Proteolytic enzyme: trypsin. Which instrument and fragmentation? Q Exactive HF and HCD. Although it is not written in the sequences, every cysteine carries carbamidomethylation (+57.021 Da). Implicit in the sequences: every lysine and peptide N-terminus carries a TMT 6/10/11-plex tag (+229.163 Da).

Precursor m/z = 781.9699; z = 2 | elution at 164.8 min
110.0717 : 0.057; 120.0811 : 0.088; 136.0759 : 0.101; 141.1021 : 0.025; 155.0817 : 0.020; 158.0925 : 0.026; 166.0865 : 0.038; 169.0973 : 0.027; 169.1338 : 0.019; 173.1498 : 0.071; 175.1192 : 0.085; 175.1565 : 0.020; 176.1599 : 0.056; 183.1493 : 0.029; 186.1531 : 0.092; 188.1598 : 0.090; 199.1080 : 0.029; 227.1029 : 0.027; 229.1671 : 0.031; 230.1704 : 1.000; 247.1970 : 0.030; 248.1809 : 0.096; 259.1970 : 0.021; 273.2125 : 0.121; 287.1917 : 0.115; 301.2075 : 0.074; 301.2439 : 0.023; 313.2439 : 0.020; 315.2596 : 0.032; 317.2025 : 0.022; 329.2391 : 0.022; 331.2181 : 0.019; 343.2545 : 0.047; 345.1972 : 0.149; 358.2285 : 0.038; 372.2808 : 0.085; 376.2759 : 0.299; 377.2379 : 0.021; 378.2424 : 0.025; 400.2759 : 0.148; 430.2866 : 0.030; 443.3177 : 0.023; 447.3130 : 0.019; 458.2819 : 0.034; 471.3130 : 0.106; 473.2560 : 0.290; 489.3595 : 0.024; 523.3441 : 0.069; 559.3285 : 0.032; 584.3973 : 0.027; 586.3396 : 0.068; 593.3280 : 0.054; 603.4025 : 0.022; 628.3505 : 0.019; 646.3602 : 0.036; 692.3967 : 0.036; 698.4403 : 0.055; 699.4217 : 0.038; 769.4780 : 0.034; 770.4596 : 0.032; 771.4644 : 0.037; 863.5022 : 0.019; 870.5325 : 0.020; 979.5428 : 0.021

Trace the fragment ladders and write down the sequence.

The uncharged mass of the precursor at m/z 781.9699 (2+) is 1561.925 Da.

y series | from C-terminus | start H2O + H+ (19.018):
y1 376.2759: +357.2581 = K(+229.16)
y2 523.3441: +147.0682 = F
y ion 979.5428: +456.1987 = an unresolved gap
Difference between MH+ and the last y ion: 583.39 = an unresolved gap

In the b series, reading runs from the N-terminus and begins at a proton (1.007):
b1 287.1917: +286.1844 = G with the terminal +229.16
b2 400.2759: +113.0842 = L/I
b3 471.3130: +71.0371 = A
b4 584.3973: +113.0843 = L/I
b5 698.4403: +114.0430 = N
b6 769.4780: +71.0377 = A

Between the cleavages of b 769.4780 and y 523.3441, by the precursor mass: 271.12 = a gap that fits D + R (order open)

So far the sequence reads GLALNA[271.12 Da]FK, with masses in place of the unread parts. L = Leu or Ile.

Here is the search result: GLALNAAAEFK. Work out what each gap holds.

The gap of 271.12 is AAE, calculated 271.117.
Total: 1561.923 Da calculated, 1561.925 Da from the precursor.

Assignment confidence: 0.99
Explained peaks: 120.08 = imm F; 230.17 = tag ion; 259.20 = a1; 287.19 = b1; 372.28 = a2; 376.28 = y1; 400.28 = b2; 443.32 = a3; 471.31 = b3; 523.34 = y2; 584.40 = b4; 698.44 = b5; 769.48 = b6; 979.54 = y7
Likely interfering peptide: AGDIIAVVGCK (2+), giving 358.23 = b2; 473.26 = b3; 586.34 = b4; 593.33 = y3; 692.40 = y4; 699.42 = b5; 770.46 = b6